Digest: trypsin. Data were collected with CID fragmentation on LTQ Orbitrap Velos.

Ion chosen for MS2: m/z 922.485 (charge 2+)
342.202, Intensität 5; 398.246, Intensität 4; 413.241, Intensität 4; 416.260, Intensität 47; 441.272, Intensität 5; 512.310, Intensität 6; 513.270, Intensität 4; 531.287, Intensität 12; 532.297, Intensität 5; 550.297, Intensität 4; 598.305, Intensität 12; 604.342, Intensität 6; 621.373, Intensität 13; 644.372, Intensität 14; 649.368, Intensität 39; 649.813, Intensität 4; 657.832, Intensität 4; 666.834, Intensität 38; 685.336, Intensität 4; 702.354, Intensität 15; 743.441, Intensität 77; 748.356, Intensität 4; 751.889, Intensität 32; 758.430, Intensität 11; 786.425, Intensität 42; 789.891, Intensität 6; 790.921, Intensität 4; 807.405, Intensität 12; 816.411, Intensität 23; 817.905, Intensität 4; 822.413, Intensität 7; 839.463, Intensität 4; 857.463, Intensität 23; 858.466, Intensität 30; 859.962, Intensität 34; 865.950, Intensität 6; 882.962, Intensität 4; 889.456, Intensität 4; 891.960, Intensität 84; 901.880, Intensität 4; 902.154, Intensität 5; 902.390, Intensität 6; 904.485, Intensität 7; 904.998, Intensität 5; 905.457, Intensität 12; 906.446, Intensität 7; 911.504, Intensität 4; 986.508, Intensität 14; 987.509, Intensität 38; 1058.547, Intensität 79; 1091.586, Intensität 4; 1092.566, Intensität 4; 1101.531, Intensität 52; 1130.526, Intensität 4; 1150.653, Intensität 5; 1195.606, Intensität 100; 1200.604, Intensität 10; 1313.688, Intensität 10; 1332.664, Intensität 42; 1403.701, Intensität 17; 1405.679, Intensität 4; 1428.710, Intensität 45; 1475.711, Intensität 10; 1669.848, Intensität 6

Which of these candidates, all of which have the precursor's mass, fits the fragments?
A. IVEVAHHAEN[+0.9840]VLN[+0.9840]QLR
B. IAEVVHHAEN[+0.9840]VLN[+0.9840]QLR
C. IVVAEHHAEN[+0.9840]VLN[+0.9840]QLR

Which one? A, IVEVAHHAEN[+0.9840]VLN[+0.9840]QLR.

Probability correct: 0.99
Peak identities: 416.260 = y3, 531.287 = y4, 644.372 = y5, 743.441 = y6, 858.466 = y7, 987.509 = y8, 1058.547 = y9, 1195.606 = y10, 598.305 = y10^2+, 1332.664 = y11, 666.834 = y11^2+, 1403.701 = y12, 702.354 = y12^2+, 751.889 = y13^2+, 816.411 = y14^2+, 865.950 = y15^2+, 342.202 = b3, 441.272 = b4, 512.310 = b5, 649.368 = b6, 786.425 = b7, 857.463 = b8, 986.508 = b9, 1101.531 = b10, 1200.604 = b11, 1313.688 = b12, 1428.710 = b13, 1669.848 = b15, 657.832 = y11-H2O^2+, 807.405 = y14-H2O^2+, 621.373 = a6, 758.430 = a7